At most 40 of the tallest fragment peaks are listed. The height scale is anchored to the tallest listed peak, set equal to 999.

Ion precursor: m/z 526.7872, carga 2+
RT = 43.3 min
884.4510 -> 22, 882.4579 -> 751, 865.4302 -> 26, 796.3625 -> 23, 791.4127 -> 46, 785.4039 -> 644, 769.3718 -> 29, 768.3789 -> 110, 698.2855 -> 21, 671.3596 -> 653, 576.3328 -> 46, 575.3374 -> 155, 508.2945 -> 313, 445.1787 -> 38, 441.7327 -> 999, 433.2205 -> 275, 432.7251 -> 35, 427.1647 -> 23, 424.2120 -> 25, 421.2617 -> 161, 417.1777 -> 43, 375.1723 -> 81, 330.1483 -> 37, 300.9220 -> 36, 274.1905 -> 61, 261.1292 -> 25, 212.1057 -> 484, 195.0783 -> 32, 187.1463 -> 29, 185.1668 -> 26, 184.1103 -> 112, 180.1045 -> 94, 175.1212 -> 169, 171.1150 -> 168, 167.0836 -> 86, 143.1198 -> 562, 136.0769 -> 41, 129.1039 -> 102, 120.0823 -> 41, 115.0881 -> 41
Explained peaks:
m/z 120.0823: F immonium
m/z 136.0769: Y immonium
m/z 143.1198: a2
m/z 171.1150: b2
m/z 175.1212: y1
m/z 184.1103: int. PN-CO
m/z 212.1057: int. PN
m/z 274.1905: y2
m/z 375.1723: int. PNY
m/z 421.2617: y3
m/z 432.7251: y7-H2O²⁺
m/z 433.2205: y7-NH3²⁺
m/z 441.7327: y7²⁺
m/z 508.2945: y4
m/z 671.3596: y5
m/z 768.3789: y6-NH3
m/z 785.4039: y6
m/z 865.4302: y7-NH3
m/z 882.4579: y7
Ranking:
1) AVPNYSFVR (confidence 99%)
Matched intensity: 85%; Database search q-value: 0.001; Protein: dextransucrase (KIJ07_01180, A0ABS7V231); Observed mass: 1051.560 Da; Stretches of unproven order: A1-V2

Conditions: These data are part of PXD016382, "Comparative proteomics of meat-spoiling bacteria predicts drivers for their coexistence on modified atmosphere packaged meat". Recorded for this sample: material: bacterial cells; medium: meat simulation medium; time: exponential growth phase. The protein sample was treated with trypsin for digestion. Instrument and fragmentation method: Q Exactive HF-X, HCD.